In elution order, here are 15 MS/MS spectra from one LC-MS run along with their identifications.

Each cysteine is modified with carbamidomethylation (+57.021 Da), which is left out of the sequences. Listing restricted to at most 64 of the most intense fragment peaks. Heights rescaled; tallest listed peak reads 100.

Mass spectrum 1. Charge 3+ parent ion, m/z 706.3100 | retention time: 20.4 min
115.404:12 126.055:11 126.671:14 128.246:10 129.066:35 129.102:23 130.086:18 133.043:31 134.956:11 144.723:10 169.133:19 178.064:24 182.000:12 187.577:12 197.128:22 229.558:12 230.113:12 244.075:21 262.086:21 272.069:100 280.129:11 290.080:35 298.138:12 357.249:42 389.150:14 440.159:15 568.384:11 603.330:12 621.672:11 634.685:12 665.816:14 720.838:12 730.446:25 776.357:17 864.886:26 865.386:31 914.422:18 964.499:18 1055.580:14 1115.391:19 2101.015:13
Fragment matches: y3 = 357.249; y7 = 730.446; y9 = 964.499; y13^2+ = 720.838; y15^2+ = 864.886; y16^2+ = 914.422; b2 = 290.080; b3 = 389.150; y1-H2O = 129.102; y1-NH3 = 130.086; y14-NH3^2+ = 776.357; b2-H2O = 272.069; a2 = 262.086; internal-QT = 230.113; immonium C(cam) = 133.043; y15^2+ isotope = 865.386
Sequence: ECVCQTCSQSM(+15.99)ASSKPIK [high]
Mods: oxidation on M11; Share of listed intensity explained: 55%; Protein: Actin-binding LIM protein 3 (ABLIM3, O94929)

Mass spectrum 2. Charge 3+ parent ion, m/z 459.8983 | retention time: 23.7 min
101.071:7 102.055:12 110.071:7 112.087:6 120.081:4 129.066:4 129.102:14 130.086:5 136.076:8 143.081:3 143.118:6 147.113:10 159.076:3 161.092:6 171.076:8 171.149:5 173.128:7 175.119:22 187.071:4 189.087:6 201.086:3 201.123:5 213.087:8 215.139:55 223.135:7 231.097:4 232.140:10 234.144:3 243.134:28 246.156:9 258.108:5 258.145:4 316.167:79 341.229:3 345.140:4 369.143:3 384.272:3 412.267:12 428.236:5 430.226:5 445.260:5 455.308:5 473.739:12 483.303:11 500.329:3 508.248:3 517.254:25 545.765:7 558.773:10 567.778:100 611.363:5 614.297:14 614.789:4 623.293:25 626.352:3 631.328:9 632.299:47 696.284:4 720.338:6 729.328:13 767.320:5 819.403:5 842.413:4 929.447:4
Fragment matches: y1 = 147.113; y2 = 234.144; y3^2+ = 161.092; y6 = 696.284; y7 = 767.320; b3 = 341.229; b4 = 412.267; b5 = 483.303; b6 = 611.363; y1-H2O = 129.102; y1-NH3 = 130.086; a4 = 384.272; a5 = 455.308; immonium Q = 101.071; immonium E = 102.055; immonium R-NH3 = 112.087
Sequence: RLAAAQADMESSK [high] / IETSSLDGENRR at M+1 [very low]
Different peptides fit this precursor.
Mods: none; Share of listed intensity explained: 15%; Protein: Guanylate kinase (GUK1, Q16774)

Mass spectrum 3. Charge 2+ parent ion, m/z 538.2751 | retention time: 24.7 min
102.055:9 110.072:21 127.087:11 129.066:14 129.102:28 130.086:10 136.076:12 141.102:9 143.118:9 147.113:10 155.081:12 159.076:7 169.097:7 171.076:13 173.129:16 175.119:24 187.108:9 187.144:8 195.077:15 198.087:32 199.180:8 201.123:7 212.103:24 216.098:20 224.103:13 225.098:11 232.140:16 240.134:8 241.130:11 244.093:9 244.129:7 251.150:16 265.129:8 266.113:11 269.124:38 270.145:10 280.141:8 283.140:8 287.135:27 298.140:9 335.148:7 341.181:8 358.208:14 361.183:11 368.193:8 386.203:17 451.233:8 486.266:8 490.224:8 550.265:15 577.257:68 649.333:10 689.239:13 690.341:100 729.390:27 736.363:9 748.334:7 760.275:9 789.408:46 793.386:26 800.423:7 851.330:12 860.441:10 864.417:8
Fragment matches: y1 = 175.119; y2 = 232.140; y3 = 361.183; y4 = 490.224; y5 = 577.257; y6 = 690.341; y7 = 789.408; y8 = 860.441; b2 = 129.066; b3 = 216.098; b4 = 287.135; b5 = 386.203; b3-H2O = 198.087; b4-H2O = 269.124; b5-H2O = 368.193; a5 = 358.208; internal-SA = 159.076; internal-IS-CO = 173.129; internal-IS = 201.123; immonium E = 102.055
Sequence: AGSAVISEEGR [very high]
Mods: none; Share of listed intensity explained: 49%; Protein: Diacylglycerol kinase theta (DGKQ, P52824)

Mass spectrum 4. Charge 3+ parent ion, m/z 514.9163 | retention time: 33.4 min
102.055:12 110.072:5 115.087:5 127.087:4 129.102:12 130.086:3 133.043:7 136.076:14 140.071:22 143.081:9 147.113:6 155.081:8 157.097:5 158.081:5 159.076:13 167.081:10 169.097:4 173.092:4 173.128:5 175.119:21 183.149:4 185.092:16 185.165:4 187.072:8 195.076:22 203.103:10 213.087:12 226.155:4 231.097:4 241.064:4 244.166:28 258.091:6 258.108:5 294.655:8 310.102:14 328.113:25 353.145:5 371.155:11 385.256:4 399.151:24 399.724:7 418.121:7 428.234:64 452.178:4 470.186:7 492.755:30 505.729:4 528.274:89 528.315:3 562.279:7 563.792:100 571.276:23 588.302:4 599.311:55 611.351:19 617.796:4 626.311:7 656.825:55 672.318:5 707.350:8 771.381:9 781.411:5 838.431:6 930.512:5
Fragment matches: y1 = 175.119; y4 = 588.302; y4^2+ = 294.655; y6^2+ = 399.724; y7^2+ = 428.234; y8^2+ = 492.755; y9^2+ = 528.274; y10^2+ = 563.792; y11^2+ = 599.311; y12^2+ = 656.825; y13^2+ = 707.350; b2 = 231.097; y4-NH3 = 571.276; y6-NH3 = 781.411; y7-NH3 = 838.431; b2-H2O = 213.087; b3-H2O = 328.113; b4-H2O = 399.151; b5-H2O = 470.186; a1 = 102.055; a2 = 203.103; internal-AA-CO = 115.087; internal-GP-CO = 127.087; internal-AA = 143.081; internal-GP = 155.081; internal-DA-CO = 159.076; internal-DA = 187.072; internal-PC = 258.091; internal-DAA = 258.108; immonium C(cam) = 133.043
Sequence: ETDAAAEGPIPCRR [very high]
Mods: only the fixed ones; Share of listed intensity explained: 69%; Protein: Disks large-associated protein 4 (DLGAP4, Q9Y2H0)

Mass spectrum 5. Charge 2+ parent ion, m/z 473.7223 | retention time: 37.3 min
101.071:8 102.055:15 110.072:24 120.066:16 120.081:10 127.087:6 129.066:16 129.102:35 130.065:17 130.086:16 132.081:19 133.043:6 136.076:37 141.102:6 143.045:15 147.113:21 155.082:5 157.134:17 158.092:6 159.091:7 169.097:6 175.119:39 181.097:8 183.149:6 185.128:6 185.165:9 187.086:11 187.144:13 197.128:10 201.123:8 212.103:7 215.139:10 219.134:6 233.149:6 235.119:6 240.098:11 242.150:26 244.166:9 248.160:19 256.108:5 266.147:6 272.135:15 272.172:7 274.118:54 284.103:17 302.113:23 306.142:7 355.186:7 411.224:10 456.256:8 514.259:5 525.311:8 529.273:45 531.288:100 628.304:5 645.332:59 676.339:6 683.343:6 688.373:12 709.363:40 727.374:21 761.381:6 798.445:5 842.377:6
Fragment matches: y1 = 175.119; y5 = 531.288; y5^2+ = 266.147; y6 = 645.332; b2 = 302.113; y1-NH3 = 158.092; y5-NH3 = 514.259; y6-NH3 = 628.304; b2-H2O = 284.103; a2 = 274.118; immonium W = 159.091
Sequence: DWNPSTAR [high]
Mods: none; Share of listed intensity explained: 32%; Protein: WD repeat-containing protein 47 (WDR47, O94967)

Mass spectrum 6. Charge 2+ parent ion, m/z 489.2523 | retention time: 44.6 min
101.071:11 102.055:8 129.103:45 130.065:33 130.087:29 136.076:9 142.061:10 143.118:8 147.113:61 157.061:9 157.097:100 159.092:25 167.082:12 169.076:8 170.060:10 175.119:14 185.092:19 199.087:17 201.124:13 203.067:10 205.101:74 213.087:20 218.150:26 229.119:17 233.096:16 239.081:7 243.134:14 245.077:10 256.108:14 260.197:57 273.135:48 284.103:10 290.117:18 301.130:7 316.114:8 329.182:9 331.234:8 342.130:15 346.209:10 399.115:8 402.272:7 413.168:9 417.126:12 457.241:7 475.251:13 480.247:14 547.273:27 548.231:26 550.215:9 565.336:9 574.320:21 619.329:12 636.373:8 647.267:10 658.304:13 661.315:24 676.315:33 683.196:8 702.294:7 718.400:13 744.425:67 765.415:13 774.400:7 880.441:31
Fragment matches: y1 = 147.113; y2 = 218.150; y3 = 331.234; y4 = 402.272; b2 = 243.134; b6 = 647.267; y1-H2O = 129.103; y1-NH3 = 130.087; y2-NH3 = 201.124; precursor-H2O^2+ = 480.247; immonium E = 102.055
Sequence: LEADM(+15.99)ALAK [high]
Mods: oxidation on M5; Share of listed intensity explained: 19%; Protein: Centrosomal protein of 131 kDa (CEP131, Q9UPN4)

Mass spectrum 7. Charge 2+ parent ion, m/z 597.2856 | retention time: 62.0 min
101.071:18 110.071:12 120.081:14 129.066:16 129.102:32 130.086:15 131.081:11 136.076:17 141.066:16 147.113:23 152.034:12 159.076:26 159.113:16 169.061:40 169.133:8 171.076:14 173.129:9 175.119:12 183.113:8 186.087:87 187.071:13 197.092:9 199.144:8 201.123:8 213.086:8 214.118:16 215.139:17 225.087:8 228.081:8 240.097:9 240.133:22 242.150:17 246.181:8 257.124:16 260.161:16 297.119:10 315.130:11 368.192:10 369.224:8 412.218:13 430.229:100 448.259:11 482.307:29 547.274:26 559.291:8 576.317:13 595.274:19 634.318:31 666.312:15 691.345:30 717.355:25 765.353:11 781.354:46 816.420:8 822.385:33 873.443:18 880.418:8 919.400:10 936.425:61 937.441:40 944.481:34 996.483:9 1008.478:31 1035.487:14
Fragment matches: y1 = 147.113; y2 = 246.181; y4 = 448.259; y5 = 576.317; y6 = 691.345; y7 = 822.385; y8 = 936.425; y9 = 1035.487; b2 = 159.076; y1-H2O = 129.102; y1-NH3 = 130.086; y5-NH3 = 559.291; y8-NH3 = 919.400; b2-H2O = 141.066; b3-H2O = 240.133; a2 = 131.081; internal-DQA = 315.130; immonium Q = 101.071
Sequence: ASVNMDQAMVK [very high]
Mods: none; Share of listed intensity explained: 28%; Protein: Disks large-associated protein 1 (DLGAP1, O14490)

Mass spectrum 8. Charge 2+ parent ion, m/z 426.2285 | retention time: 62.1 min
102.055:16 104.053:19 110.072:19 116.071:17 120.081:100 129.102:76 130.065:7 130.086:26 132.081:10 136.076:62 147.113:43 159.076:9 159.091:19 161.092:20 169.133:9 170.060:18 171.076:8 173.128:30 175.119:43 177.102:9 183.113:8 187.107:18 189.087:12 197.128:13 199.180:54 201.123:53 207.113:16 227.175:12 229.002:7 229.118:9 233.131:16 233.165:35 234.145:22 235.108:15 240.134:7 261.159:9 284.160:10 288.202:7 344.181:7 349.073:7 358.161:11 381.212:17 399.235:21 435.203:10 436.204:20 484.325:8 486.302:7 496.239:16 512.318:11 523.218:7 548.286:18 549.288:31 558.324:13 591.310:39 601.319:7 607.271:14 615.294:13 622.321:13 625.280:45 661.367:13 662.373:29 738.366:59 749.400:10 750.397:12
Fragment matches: y1 = 147.113; y2 = 234.145; y3 = 381.212; y4 = 496.239; y5 = 625.280; y6 = 738.366; b2 = 227.175; y1-H2O = 129.102; y1-NH3 = 130.086; y5-H2O = 607.271; a2 = 199.180; internal-LED = 358.161; immonium E = 102.055; immonium F = 120.081
Sequence: ILEDFSK [very high]
Mods: none; Share of listed intensity explained: 38%; Protein: Superkiller complex protein 2 (SKIC2, Q15477)

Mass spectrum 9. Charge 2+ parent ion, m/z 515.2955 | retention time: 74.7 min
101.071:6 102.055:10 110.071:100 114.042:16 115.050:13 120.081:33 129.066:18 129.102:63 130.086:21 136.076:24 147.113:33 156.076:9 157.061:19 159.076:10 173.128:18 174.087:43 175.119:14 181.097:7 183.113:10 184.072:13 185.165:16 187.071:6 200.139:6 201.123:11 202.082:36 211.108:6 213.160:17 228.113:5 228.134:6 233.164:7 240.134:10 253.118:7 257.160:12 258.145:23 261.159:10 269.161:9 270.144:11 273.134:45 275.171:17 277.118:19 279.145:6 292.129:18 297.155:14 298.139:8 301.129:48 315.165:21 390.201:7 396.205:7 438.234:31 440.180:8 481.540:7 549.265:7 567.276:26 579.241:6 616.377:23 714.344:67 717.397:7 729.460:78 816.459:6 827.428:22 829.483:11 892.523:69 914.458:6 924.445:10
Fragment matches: y1 = 175.119; y5 = 616.377; y6 = 729.460; y7 = 892.523; b2 = 301.129; b3-H2O = 396.205; a2 = 273.134; immonium H = 110.071; immonium Y = 136.076
Sequence: HYINLITR [very high]
Mods: none; Share of listed intensity explained: 32%; Protein: Pro-neuropeptide Y (NPY, P01303)
Likely also present: NSLFEYQK, 2+, precursor 514.75. Ions: y1 = 147.113; b2 = 202.082; y2 = 275.171; b3 = 315.165; y3 = 438.234; y4 = 567.276; y5 = 714.344; y6 = 827.428; y7 = 914.458

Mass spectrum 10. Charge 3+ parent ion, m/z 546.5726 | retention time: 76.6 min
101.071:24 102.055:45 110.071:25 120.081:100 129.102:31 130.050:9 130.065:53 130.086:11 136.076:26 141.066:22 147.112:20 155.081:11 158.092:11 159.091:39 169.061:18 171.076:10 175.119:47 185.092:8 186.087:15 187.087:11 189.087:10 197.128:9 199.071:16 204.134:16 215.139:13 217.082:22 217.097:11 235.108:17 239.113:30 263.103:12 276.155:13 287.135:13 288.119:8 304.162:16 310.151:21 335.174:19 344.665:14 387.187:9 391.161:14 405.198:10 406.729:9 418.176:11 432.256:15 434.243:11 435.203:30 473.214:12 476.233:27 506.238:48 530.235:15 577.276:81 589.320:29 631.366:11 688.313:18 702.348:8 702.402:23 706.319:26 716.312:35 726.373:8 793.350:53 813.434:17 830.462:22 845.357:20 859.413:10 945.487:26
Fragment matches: y1 = 175.119; y2 = 304.162; y3 = 435.203; y4 = 506.238; y5 = 577.276; y6 = 706.319; y7 = 793.350; b2 = 239.113; b3 = 310.151; b4 = 473.214; b5 = 530.235; b6 = 716.312; b7 = 845.357; y1-NH3 = 158.092; y2-NH3 = 287.135; y3-NH3 = 418.176; y6-H2O = 688.313; internal-ES-CO = 189.087; internal-ES-H2O = 199.071; internal-ES = 217.082; internal-AY = 235.108; internal-SEA = 288.119; immonium E = 102.055; immonium H = 110.071; immonium Y = 136.076; immonium W = 159.091
Sequence: THAYGWESEAAMER [very high]
Mods: none; Share of listed intensity explained: 50%; Protein: Cysteine desulfurase (NFS1, Q9Y697)
Likely also present: FDQLLAEEK, 2+, precursor 546.78. Ions: y1 = 147.112; b2 = 263.103; y2 = 276.155; b3 = 391.161; y3 = 405.198; y4 = 476.233; y5 = 589.320; y6 = 702.402; y7 = 830.462; y8 = 945.487

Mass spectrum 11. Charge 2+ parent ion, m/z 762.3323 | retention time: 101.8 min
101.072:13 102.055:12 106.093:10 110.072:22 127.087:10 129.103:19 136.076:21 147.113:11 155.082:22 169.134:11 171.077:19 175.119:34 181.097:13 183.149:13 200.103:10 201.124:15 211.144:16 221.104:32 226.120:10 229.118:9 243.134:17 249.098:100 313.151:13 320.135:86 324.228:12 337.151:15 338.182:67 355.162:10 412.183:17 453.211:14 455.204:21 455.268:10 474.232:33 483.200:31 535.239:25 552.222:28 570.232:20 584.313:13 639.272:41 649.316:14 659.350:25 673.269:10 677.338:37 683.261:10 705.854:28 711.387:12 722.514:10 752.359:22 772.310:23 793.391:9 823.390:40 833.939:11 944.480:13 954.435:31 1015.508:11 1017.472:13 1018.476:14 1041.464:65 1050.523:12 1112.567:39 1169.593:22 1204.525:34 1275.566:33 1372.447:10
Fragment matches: y1 = 175.119; y2 = 338.182; y3 = 453.211; y5 = 639.272; y6 = 752.359; y7 = 823.390; y8 = 954.435; y9 = 1041.464; y10 = 1204.525; y11 = 1275.566; b2 = 249.098; b3 = 320.135; b4 = 483.200; b5 = 570.232; b7 = 772.310; b5-H2O = 552.222; b6-H2O = 683.261; a2 = 221.104; a4 = 455.204; immonium Q = 101.072; immonium E = 102.055; immonium H = 110.072; immonium Y = 136.076
Sequence: (-17.03)-QHAYSMALGEDYR [very high]
Mods: cyclisation to pyroglutamate on the N-terminus; Share of listed intensity explained: 55%; Protein: Synapsin-3 (SYN3, O14994)

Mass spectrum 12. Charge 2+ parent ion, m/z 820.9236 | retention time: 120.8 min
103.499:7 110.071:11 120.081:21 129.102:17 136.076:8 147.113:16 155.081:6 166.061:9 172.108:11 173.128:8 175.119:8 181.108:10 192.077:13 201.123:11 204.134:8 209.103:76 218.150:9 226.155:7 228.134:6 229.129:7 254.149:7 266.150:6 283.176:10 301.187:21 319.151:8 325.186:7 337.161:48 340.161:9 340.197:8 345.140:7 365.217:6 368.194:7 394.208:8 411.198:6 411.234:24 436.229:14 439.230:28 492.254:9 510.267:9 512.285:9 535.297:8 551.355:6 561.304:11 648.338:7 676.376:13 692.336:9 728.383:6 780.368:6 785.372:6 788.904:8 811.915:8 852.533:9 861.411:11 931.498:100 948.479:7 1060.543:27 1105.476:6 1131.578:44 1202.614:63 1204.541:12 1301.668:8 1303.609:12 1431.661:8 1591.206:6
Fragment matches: y1 = 175.119; y6 = 676.376; y9 = 931.498; y10 = 1060.543; y11 = 1131.578; y12 = 1202.614; y15^2+ = 728.383; b5 = 340.161; b6 = 439.230; b7 = 510.267; b7-H2O = 492.254; b9-H2O = 692.336; a6 = 411.234; precursor-H2O^2+ = 811.915; internal-GP = 155.081; internal-SI-CO = 173.128; internal-SI = 201.123; internal-GVA = 228.134; internal-PGV = 254.149; internal-PGVA = 325.186; immonium F = 120.081
Sequence: AGGPGVAAEPGTPFSIGR [high]
Mods: none; Share of listed intensity explained: 46%; Protein: Dystrophia myotonica WD repeat-containing protein (DMWD, Q09019)

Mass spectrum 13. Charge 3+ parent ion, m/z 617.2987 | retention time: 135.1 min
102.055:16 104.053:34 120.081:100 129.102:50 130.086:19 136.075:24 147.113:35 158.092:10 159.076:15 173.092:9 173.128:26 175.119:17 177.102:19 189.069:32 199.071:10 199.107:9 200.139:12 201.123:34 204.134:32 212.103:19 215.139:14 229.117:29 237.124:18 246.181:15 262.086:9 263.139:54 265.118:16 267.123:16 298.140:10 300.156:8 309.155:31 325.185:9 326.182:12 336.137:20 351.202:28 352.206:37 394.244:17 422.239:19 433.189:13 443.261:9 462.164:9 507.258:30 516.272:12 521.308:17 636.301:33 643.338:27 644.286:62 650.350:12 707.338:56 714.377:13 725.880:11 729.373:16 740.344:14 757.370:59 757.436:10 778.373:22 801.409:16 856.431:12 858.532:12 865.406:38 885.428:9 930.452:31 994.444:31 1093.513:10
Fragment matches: y1 = 147.113; y2 = 246.181; y4 = 507.258; y5 = 636.301; y6 = 707.338; y7 = 778.373; y8 = 865.406; y9 = 994.444; y10 = 1093.513; b2 = 189.069; b3 = 336.137; b4 = 433.189; b6 = 644.286; b7 = 757.370; b8 = 856.431; y1-H2O = 129.102; y1-NH3 = 130.086; y4-CH4SO = 443.261; y6-CH4SO = 643.338; y7-CH4SO = 714.377; y8-CH4SO = 801.409; y9-CH4SO = 930.452; b7-NH3 = 740.344; a7 = 729.373; internal-SA = 159.076; internal-VE-CO = 201.123; internal-PN = 212.103; internal-VE = 229.117; internal-NM(+15.99) = 262.086; internal-PPN = 309.155; internal-PNI = 325.185; internal-PPNI = 422.239; internal-AENM(+15.99) = 462.164; internal-PPNIV = 521.308; internal-PPNIVE = 650.350; immonium E = 102.055; immonium M = 104.053; immonium F = 120.081
Sequence: MGFPPNIVESAAENM(+15.99)VK [very high]
Mods: oxidation on M15; Share of listed intensity explained: 69%; Protein: Succinate--CoA ligase [ADP-forming] subunit beta, mitochondrial (SUCLA2, Q9P2R7)

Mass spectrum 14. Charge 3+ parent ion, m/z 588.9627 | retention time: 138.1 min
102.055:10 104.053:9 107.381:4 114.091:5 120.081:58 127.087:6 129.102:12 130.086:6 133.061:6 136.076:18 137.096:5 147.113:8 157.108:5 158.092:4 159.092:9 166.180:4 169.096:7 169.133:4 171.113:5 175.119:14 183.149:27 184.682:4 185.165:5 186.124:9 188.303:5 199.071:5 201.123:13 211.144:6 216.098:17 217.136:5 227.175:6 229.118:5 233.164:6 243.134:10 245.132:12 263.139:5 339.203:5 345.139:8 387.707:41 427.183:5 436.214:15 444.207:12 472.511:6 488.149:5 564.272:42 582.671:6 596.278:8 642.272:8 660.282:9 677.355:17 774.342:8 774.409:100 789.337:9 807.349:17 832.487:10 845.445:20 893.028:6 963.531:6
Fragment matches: y1 = 175.119; y4 = 436.214; y5 = 564.272; y6 = 677.355; y7 = 774.409; y7^2+ = 387.707; y8 = 845.445; b2 = 216.098; b3 = 345.139; b4 = 444.207; b6 = 660.282; b7 = 807.349; y1-H2O = 157.108; y1-NH3 = 158.092; b2-NH3 = 199.071; b4-NH3 = 427.183; b6-H2O = 642.272; b7-H2O = 789.337; internal-AP = 169.096; internal-PL-CO = 183.149; internal-VT = 201.123; internal-PL = 211.144; internal-EV = 229.118; internal-PLQ = 339.203; immonium E = 102.055; immonium F = 120.081
Sequence: SQEVTDFLAPLQSSSR [very high]
Mods: none; Share of listed intensity explained: 68%; Protein: Protein piccolo (PCLO, Q9Y6V0)

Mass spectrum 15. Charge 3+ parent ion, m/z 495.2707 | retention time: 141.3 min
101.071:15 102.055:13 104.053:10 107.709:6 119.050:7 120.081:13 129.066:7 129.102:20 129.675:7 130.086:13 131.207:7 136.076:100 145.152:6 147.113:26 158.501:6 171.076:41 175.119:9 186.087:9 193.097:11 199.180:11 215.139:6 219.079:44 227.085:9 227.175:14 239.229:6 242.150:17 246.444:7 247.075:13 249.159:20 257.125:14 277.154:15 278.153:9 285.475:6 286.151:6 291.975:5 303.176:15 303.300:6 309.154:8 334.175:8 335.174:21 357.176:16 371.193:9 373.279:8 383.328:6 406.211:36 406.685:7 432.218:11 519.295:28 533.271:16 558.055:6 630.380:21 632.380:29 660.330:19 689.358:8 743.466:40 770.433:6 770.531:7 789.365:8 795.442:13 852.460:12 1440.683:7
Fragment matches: y1 = 147.113; y2 = 278.153; y3 = 335.174; y4 = 406.211; y5 = 519.295; y6 = 632.380; y7 = 795.442; y8 = 852.460; b2 = 277.154; b5 = 533.271; b7 = 689.358; y1-H2O = 129.102; y1-NH3 = 130.086; a2 = 249.159; internal-IAG = 242.150; internal-AGQ = 257.125; internal-GYL = 334.175; immonium Q = 101.071; immonium M = 104.053; immonium Y = 136.076
Sequence: LYAGQVGYLIAGMK [very high]
Mods: none; Share of listed intensity explained: 48%; Protein: Translation factor GUF1, mitochondrial (GUF1, Q8N442)

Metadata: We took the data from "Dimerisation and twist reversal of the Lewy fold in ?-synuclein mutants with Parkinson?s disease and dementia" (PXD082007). The sample under study is from Homo sapiens. The sample: material: brain; extract: sarkosyl-insoluble fraction; clinical group: Parkinson's disease; method: label-free LC-MS/MS, Q Exactive Plus. For digestion, trypsin was used. Fragmentation | HCD.